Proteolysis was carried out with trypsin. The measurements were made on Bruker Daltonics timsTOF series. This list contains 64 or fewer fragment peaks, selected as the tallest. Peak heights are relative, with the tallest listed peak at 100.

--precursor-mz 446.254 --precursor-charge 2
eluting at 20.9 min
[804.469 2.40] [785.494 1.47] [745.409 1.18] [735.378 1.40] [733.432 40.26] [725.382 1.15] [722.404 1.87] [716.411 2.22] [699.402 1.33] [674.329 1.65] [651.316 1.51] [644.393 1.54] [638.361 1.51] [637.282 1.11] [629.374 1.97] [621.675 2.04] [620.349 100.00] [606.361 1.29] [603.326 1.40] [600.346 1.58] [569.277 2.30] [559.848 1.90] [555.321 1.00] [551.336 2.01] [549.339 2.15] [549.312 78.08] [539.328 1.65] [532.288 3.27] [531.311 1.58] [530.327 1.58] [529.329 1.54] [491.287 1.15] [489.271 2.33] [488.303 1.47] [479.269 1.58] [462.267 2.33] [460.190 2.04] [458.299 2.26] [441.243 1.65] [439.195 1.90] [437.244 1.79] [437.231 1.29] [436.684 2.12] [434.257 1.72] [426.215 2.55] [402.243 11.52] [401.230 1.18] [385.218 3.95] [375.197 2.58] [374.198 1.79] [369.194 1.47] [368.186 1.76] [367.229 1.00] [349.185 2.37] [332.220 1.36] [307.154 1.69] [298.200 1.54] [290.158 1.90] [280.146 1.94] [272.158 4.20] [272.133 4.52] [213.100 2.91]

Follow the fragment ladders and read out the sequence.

From precursor m/z 446.254 and charge 2+, the neutral mass comes to 890.493 Da.

With water plus a proton (19.018) as the starting point, the y ladder from the C-terminus reads:
y(n) 402.243: +383.225 = a gap of unknown composition
y(n) 549.312: +147.069 = F
y(n) 620.349: +71.037 = A
y(n) 733.432: +113.083 = L/I
y(n) 804.469: +71.037 = A
Gap between the last y ion and the whole peptide (MH+): 87.03 = S

Putting the steps together: SALAF[383.225 Da]. This is not a full sequence. Leu and Ile weigh the same, so both are written L.

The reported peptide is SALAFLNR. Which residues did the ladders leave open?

LNR accounts for the 383.225 gap (calc. 383.228).
Peptide mass: 890.497 Da (calculated).

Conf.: very strong, 99%
Matched peaks: {"620.349": "y5", "549.312": "y4", "733.432": "y6", "402.243": "y3", "272.133": "y2-17", "272.158": "b3", "385.218": "y3-17", "532.288": "y4-17", "804.469": "y7", "716.411": "y6-17", "437.244": "p-18^2", "603.326": "y5-17"}